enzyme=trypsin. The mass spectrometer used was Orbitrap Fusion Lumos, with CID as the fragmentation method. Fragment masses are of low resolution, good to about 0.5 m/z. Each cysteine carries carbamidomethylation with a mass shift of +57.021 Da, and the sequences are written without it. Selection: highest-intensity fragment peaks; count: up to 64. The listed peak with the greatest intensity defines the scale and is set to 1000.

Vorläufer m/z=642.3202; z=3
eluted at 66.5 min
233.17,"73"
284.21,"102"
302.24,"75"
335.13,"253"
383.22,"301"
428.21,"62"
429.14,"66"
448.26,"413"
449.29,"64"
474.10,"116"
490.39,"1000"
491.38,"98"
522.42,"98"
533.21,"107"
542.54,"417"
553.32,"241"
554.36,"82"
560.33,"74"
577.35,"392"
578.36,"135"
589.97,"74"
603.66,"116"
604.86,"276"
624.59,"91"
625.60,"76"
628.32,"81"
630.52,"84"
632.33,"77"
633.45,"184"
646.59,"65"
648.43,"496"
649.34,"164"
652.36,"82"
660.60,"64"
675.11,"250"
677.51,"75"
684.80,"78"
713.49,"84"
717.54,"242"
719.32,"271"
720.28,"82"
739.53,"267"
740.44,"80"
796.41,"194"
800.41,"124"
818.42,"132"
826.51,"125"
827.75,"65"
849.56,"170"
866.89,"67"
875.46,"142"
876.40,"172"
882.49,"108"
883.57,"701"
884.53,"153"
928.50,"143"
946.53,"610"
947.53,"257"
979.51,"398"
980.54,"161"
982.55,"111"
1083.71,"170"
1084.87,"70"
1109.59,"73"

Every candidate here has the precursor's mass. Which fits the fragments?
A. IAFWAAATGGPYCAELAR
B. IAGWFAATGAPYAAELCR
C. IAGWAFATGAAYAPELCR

IAGWFAATGAPYAAELCR, candidate B. Series b and y, matched ions: 7 for A, 16 for B and 14 for C.

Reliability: 99%
Fragment matches: 335.13 (y2) | 448.26 (y3) | 577.35 (y4) | 648.43 (y5) | 719.32 (y6) | 882.49 (y7) | 979.51 (y8) | 490.39 (y8 2+) | 604.86 (y11 2+) | 428.21 (b4) | 717.54 (b7) | 818.42 (b8) | 875.46 (b9) | 946.53 (b10) | 474.10 (b10 2+) | 522.42 (b11 2+) | 675.11 (b14 2+) | 739.53 (b15 2+) | 560.33 (y4-NH3) | 628.32 (b6-H2O) | 800.41 (b8-H2O) | 928.50 (b10-H2O) | 630.52 (b13-H2O 2+) | 866.89 (b17-H2O 2+) | 449.29 (y3 isotope) | 578.36 (y4 isotope) | 649.34 (y5 isotope) | 720.28 (y6 isotope) | 947.53 (b10 isotope) | 980.54 (y8 isotope)